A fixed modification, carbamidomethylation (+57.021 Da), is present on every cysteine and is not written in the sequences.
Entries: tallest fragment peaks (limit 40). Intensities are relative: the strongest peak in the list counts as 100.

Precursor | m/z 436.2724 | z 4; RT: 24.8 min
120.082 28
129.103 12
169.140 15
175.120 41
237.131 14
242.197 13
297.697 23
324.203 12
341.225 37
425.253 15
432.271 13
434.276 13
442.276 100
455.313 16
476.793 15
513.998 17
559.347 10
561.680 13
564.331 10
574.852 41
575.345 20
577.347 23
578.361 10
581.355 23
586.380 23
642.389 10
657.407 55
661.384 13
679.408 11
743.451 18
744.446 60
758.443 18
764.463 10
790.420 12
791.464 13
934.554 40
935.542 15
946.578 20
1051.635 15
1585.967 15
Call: RIAPRPVSGPLRPAVR
Probability: 99%
PTMs: none | Precursor error: +1.0 ppm | Share of listed intensity explained: 52% | Backbone bonds with an ion: 8 of 15 | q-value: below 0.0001 | Observed mass: 1741.060 Da
Peak identities:
mz,ion
175.120,y1
242.197,a2
297.697,b5 2+
324.203,b3-NH3
341.225,b3
425.253,y4-NH3
434.276,b12 3+
442.276,y4
476.793,y9 2+
564.331,b11-NH3 2+
574.852,y11 2+
577.347,b5-NH3
581.355,y5-NH3
642.389,b12-NH3 2+
934.554,b9
935.542,y9-NH3
1051.635,y10
1585.967,y15

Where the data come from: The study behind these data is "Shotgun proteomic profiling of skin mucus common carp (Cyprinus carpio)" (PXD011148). The analysed material came from Cyprinus carpio. Sample conditions: material: skin mucus; treatment: non-exposed control; group: non-exposed control. Protein cleavage by trypsin. Acquisition instrument: TripleTOF 5600.